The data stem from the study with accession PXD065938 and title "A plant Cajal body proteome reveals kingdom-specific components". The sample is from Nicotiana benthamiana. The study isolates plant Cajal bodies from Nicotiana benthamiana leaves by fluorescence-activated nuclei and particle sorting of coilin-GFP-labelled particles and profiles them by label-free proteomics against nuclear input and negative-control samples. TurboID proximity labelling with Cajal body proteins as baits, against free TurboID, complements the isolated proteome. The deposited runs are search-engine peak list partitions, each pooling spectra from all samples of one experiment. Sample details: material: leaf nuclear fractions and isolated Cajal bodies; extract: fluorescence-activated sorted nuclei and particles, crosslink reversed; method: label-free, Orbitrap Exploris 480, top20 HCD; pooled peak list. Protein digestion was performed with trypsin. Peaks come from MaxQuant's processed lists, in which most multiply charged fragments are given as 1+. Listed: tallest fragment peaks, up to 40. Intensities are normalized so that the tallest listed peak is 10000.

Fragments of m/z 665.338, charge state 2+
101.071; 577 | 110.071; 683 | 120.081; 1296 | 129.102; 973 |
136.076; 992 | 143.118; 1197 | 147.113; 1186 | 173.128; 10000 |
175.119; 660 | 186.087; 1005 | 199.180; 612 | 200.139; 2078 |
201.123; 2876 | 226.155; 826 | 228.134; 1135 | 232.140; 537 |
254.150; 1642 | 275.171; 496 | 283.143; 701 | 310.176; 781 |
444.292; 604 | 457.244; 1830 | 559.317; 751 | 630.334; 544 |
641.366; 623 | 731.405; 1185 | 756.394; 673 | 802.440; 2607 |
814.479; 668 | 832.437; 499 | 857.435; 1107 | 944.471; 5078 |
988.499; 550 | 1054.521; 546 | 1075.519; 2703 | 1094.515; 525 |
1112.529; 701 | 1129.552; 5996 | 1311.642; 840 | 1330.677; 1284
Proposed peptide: SIGQSTDAIFYK
Estimated confidence: 99%
Mods: none
Chemical formula: C60H92N14O20
Calculated mass: 1328.6612 Da
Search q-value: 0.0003
Neutral mass: 1328.661 Da
Peak assignments:
y1	147.113
y2	310.176
y3	457.244
y5	641.366
y6	756.394
y7	857.435
y8	944.471
y10	1129.552
b2	201.123
y1-H2O	129.102
y9-H2O	1054.521
y10-NH3	1112.529
a2	173.128
internal GQ	186.087
immonium Q	101.071
immonium F	120.081
immonium Y	136.076